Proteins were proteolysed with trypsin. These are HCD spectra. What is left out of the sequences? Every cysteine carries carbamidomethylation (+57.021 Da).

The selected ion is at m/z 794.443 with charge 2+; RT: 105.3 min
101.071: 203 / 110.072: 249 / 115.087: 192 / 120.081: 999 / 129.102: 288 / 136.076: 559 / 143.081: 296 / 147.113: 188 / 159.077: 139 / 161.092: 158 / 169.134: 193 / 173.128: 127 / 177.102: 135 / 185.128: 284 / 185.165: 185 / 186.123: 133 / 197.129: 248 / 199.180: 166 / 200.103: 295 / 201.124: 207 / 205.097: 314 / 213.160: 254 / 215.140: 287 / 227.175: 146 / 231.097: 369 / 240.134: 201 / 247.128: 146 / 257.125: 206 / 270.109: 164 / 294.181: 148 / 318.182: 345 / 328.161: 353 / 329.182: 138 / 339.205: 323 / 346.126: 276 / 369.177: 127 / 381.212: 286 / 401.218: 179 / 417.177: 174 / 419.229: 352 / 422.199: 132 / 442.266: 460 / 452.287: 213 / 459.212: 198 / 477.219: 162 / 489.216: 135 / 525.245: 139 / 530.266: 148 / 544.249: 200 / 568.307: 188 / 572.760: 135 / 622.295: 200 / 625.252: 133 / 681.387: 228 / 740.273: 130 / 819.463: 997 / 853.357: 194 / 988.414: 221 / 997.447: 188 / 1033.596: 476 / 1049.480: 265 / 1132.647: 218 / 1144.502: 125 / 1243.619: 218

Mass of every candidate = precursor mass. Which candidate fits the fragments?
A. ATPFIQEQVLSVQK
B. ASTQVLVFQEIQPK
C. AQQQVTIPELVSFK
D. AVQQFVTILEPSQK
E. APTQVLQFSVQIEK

Chosen: C (AQQQVTIPELVSFK). Matched b and y ions: 1 for A, 2 for B, 8 for C, 1 for D and 1 for E.

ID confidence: almost certain, 99%
Explained peaks: y1 = 147.113 | y2 = 294.181 | y3 = 381.212 | y7 = 819.463 | y9 = 1033.596 | y10 = 1132.647 | b2 = 200.103 | b3 = 328.161 | y1-H2O = 129.102 | int QVT = 329.182 | int QVTI = 442.266 | immonium Q = 101.071 | immonium F = 120.081